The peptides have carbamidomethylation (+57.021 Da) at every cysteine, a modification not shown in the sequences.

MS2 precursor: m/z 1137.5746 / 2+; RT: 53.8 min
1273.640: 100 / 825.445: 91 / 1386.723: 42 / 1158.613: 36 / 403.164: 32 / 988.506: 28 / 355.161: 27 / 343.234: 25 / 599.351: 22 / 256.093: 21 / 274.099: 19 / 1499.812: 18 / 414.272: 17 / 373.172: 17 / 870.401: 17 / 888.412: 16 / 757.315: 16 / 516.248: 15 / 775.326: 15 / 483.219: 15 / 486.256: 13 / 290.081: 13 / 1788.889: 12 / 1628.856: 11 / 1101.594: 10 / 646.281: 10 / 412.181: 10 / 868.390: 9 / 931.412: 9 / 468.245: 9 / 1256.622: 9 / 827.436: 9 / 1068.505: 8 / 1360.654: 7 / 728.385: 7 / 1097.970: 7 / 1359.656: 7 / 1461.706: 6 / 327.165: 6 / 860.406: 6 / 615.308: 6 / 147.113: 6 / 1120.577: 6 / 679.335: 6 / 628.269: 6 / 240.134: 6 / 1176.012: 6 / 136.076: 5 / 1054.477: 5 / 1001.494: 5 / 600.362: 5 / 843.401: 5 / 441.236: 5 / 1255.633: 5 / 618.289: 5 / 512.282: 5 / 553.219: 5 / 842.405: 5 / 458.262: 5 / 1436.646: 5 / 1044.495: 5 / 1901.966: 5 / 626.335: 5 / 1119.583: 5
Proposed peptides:
1) DGTVLCELIN[+0.9840]GLYPEGQAPVK (confidence 99%)
Modified residues: deamidation on N10
Formula: C100H160N24O34S
Monoisotopic mass: 2273.1250 Da
Error: +4.3 ppm
Bond coverage: 15 of 20
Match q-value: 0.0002
Observed mass: 2273.135 Da
Order not fixed by the main ion series: D1-V4, G16-Q17, P19-V20
Fragment ions: 136.076 imm Y; 147.113 y1; 256.093 b3-H2O; 290.081 int CE; 343.234 y3; 355.161 b4-H2O; 373.172 b4; 403.164 int LCE; 412.181 int PEGQ; 414.272 y4; 458.262 a5; 468.245 b5-H2O; 483.219 int PEGQA; 486.256 b5; 516.248 int LCEL; 599.351 y6; 618.289 a6; 628.269 b6-H2O; 646.281 b6; 728.385 y7; 757.315 b7-H2O; 775.326 b7; 825.445 y8; 870.401 b8-H2O; 888.412 b8; 988.506 y9; 1001.494 b9; 1101.594 y10; 1158.613 y11; 1255.633 y12-H2O; 1256.622 y12-NH3; 1273.640 y12; 1386.723 y13; 1499.812 y14; 1628.856 y15; 1788.889 y16; 1901.966 y17

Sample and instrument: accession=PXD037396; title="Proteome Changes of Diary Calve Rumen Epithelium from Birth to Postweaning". Derived from Bos taurus. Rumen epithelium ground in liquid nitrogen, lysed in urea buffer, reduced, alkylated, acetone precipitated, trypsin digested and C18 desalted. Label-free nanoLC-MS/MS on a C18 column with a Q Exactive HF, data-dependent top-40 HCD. Sample details: strain: Holstein; material: rumen epithelium. Enzyme used for proteolysis: trypsin. Note that the data were acquired on Q Exactive HF with HCD fragmentation.